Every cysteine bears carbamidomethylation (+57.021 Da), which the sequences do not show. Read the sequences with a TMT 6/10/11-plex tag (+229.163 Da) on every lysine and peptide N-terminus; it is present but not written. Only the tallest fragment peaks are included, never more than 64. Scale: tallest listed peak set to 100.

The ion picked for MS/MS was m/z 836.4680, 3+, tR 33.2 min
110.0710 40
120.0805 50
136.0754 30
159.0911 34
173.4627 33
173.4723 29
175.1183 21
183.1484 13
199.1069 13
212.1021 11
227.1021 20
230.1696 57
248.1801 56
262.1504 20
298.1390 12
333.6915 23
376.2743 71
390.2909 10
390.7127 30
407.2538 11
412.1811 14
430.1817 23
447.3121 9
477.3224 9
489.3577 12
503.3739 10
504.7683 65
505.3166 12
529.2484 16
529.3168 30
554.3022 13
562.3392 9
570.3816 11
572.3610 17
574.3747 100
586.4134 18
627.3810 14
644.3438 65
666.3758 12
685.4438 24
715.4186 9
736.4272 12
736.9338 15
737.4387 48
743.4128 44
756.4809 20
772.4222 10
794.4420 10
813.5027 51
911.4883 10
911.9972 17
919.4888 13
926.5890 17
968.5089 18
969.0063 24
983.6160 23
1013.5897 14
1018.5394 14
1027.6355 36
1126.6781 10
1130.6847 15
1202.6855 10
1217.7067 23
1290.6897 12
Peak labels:
120.0805 → imm(F)
136.0754 → imm(Y)
230.1696 → cleaved tag
298.1390 → internal-PEA
376.2743 → y1
477.3224 → y2
572.3610 → b4
574.3747 → y3
685.4438 → b5
737.4387 → y4
756.4809 → b6
813.5027 → b7
926.5890 → b8
983.6160 → b9
1130.6847 → b10
1217.7067 → b11
1290.6897 → y9
ID: AASILAGLGFSPEAQQYPTK
Confidence: 99%
Modifications: only the fixed ones
Elemental formula: C109[13C]8H185N25[15N]2O33
Theoretical neutral mass: 2506.3837 Da
Cleavages seen: 12 of 19
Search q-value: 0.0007
Organism: Chaetomium thermophilum
Order not shown by the fragments: A1-I4, P12-Q16

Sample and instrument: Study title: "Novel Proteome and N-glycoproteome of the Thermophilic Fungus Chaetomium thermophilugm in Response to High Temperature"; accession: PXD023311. The sample comes from Thermochaetoides thermophila. Sample details: strain: CGMCC 3.17990; material: mycelium; medium: CCM medium; time: 3 days growth; temperature: 30, 50 and 55 °C mixed in one TMT set; fraction: 6. Protein cleavage by trypsin. The fragmentation method was HCD, and the measurements were made on Q Exactive Plus.